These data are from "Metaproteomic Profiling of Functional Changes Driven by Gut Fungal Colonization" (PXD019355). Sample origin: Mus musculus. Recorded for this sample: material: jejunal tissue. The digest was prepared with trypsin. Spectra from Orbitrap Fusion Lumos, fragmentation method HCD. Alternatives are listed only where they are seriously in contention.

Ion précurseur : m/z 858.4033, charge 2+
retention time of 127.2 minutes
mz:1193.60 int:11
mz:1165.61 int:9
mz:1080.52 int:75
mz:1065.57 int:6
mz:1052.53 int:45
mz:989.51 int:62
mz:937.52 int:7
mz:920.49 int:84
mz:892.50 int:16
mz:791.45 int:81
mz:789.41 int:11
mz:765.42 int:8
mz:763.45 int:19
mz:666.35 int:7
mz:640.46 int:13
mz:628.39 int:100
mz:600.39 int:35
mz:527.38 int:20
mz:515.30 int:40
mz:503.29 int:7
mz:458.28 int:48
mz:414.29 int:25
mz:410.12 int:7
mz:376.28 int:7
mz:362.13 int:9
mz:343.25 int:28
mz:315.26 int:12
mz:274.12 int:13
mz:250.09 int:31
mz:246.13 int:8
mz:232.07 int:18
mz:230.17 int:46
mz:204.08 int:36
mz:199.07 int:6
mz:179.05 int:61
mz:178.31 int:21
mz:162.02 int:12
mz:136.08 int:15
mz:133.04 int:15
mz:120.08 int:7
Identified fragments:
m/z 133.04: immonium C(cam)
m/z 136.08: immonium Y
m/z 179.05: y1
m/z 230.17: cleaved tag
m/z 232.07: y2-H2O
m/z 246.13: internal C[Carbamidomethyl]I-CO
m/z 250.09: y2
m/z 274.12: internal C[Carbamidomethyl]I
m/z 315.26: a1
m/z 343.25: b1
m/z 410.12: y3
m/z 458.28: b2
m/z 515.30: b3
m/z 600.39: a4
m/z 628.39: b4
m/z 763.45: a5
m/z 791.45: b5
m/z 892.50: a6
m/z 920.49: b6
m/z 1052.53: a7
m/z 1080.52: b7
m/z 1165.61: a8
m/z 1193.60: b8
Proposed peptides:
1) [TMT6plex]-LDGLYEC[Carbamidomethyl]ILC[Carbamidomethyl]AC[Carbamidomethyl] [0.99]
Calculated monoisotopic mass: 1714.7931 Da | Explained intensity: 76% | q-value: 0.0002 | Protein match: Succinate dehydrogenase [ubiquinone] iron-sulfur subunit, mitochondrial (Sdhb, Q9CQA3) | Location: 182-193 | Peptide ends: one end was not made by the enzyme | Residues whose order the peaks leave open: none